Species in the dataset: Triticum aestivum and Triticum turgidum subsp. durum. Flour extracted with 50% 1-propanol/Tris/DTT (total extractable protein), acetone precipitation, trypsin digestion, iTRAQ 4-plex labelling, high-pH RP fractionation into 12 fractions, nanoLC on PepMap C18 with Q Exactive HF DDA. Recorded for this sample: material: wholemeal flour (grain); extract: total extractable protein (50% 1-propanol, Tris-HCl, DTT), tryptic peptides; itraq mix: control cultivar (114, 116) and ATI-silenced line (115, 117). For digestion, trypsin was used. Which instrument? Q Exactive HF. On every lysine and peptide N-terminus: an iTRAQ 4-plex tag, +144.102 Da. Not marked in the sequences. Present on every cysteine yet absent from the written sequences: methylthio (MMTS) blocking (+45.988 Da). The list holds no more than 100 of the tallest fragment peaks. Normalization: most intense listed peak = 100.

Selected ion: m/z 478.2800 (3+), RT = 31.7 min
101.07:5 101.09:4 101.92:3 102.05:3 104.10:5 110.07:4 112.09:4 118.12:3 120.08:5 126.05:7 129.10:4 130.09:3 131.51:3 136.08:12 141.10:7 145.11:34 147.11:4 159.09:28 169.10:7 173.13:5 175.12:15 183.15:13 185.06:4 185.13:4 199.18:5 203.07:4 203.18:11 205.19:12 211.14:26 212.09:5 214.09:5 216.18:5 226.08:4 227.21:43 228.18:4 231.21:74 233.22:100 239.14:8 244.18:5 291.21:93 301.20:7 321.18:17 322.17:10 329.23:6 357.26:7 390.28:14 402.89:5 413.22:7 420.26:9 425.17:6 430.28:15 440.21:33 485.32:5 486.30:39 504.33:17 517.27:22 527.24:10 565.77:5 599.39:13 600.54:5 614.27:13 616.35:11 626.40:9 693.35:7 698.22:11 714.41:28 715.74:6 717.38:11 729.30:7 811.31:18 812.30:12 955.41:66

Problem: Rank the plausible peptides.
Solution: VLELDSQNVK
Certainty: 99%

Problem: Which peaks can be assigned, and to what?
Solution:
- 101.07: immonium Q
- 102.05: immonium E
- 145.11: tag ion
- 216.18: a1
- 244.18: b1
- 291.21: y1
- 357.26: b2
- 390.28: y2
- 486.30: b3
- 504.33: y3
- 599.39: b4
- 714.41: b5

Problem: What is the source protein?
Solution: peptidylprolyl isomerase (TRITD_7Av1G100580, A0A9R0ZAC6, Triticum turgidum), residues 476 to 485 (other genes whose proteins hold it: 3).